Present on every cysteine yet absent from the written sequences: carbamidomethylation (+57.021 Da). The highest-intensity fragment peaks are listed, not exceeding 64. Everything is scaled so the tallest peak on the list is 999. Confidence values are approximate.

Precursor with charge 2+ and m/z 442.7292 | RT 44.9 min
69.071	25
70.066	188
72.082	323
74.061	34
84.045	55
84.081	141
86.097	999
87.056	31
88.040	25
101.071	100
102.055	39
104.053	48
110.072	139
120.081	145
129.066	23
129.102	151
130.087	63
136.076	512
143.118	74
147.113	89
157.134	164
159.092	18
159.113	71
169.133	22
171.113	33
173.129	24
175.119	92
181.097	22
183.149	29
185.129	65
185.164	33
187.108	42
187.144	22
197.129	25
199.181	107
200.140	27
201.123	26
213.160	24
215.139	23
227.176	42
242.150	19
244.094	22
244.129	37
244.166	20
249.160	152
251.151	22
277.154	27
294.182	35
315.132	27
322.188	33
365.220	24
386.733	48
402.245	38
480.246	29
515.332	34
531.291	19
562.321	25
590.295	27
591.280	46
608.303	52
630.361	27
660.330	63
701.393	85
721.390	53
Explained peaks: 147.113 is y1 +K, 294.182 is y2 +F, 365.220 is y3 +A, 480.246 is y4 +D, 608.303 is y5 +Q, 721.390 is y6 +L, 277.154 is b2 +YL, 591.280 is b5 +QDA, 129.102 is y1-H2O, 130.087 is y1-NH3, 590.295 is y5-H2O, 249.160 is a2, 242.150 is internal LQ, 244.094 is internal QD, 315.132 is internal QDA, 84.045 is immonium Q-NH3, 84.081 is immonium K-NH3, 86.097 is immonium L/I, 88.040 is immonium D, 101.071 is immonium Q, 120.081 is immonium F, 136.076 is immonium Y
First choice: YLQDAFK (high, 99%)
Mods: none | Chemical formula: C42H61N9O12 | Theoretical neutral mass: 883.4440 Da | Error: -0.1 ppm | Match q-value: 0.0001 | From protein: tryptophan--tRNA ligase (GL50803_003032, A8B8N3) | Neutral mass: 883.444 Da | Stretches of unproven order: none

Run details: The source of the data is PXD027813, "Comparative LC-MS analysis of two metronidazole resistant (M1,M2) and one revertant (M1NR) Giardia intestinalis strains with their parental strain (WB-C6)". The sample under study is from Giardia lamblia ATCC 50803. Sample conditions: material: trophozoite cells; medium: TYI-S-33; strain: WB-C6; genotype: parental, metronidazole sensitive. The proteins had been digested by trypsin. Recorded with HCD fragmentation (instrument: Q Exactive Plus).